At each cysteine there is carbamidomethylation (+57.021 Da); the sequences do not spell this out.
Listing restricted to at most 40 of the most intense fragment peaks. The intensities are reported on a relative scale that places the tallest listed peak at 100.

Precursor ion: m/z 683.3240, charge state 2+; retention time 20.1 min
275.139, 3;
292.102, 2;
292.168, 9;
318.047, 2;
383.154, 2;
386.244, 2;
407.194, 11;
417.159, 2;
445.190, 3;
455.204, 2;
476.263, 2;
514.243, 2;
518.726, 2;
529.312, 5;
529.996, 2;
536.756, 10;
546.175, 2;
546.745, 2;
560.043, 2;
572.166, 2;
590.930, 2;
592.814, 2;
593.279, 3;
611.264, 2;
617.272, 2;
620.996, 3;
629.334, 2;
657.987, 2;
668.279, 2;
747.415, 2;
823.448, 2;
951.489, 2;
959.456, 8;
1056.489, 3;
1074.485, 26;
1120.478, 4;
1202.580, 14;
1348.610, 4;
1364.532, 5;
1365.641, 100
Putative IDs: {"YKN[Deamidated]SNDNPWVK": "99%"}
Modified residues: deamidation on N3
Calculated monoisotopic mass: 1364.6361 Da
Mass error: -1.9 ppm
Bond coverage: 5 of 10
Source protein: Cytochrome c1 (CCNA_00507, A0A0H3C704)
Observed mass: 1364.633 Da
Assigned peaks: 1365.64 [precursor] | 1074.49 [y9] | 1202.58 [y10] | 407.19 [b3] | 292.17 [b2] | 959.46 [y8] | 529.31 [y4] | 1120.48 [b9] | 1056.49 [y9-H2O] | 593.28 [y10-NH3++] | 275.14 [b2-NH3]

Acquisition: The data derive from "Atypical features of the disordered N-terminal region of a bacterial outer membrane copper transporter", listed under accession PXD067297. The sample comes from Caulobacter vibrioides NA1000. Recorded for this sample: strain: NA1000; medium: PYE. Enzyme: trypsin. Tandem mass spectra were obtained on timsTOF Pro.